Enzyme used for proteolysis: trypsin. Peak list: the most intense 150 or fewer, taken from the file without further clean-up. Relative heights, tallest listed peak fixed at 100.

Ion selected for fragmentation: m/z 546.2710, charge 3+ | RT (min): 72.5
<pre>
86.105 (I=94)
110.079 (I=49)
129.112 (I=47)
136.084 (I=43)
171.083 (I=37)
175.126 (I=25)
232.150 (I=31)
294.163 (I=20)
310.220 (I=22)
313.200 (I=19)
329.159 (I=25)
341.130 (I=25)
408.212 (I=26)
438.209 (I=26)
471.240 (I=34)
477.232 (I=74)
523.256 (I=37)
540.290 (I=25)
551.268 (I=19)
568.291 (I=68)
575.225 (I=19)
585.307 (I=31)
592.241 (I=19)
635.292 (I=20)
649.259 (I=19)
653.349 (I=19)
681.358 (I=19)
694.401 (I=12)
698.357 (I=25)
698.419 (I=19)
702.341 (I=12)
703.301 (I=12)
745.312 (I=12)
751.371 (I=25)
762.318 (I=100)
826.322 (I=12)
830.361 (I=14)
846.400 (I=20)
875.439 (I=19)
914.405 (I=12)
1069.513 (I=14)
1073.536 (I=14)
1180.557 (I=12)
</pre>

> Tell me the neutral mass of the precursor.
Multiplying (m/z − 1.00728) by 3 gives a neutral mass of 1635.791 Da.

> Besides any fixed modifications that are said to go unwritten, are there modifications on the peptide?
Yes, it bears oxidation on M9.

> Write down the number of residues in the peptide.
Its length is 14 residues.

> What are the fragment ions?
477.232 [y_4], 568.291 [b_5-NH3], 129.112 [imm R], 523.256 [b_9 2+], 471.240 [b_4], 585.307 [b_5], 329.159 [y_3-NH3], 175.126 [y_1], 698.357 [b_6], 592.241 [y_5], 575.225 [y_5-NH3], 681.358 [b_6-NH3], 826.322 [y_7], 703.301 [b_12 2+]

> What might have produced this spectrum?
1. KVENNLISM[+15.9949]DMNGR	0.99

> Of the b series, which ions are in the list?
b4, b5, b6, b9 and b12.

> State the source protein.
DUF3972 domain-containing protein (RGC63_02320, A0AAW9KRI1, Helicobacter pylori), residues 89 to 102; the same sequence is also encoded elsewhere (other genes: 30).

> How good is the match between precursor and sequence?
The calculated m/z is 546.2642, so the error is +12.4 ppm.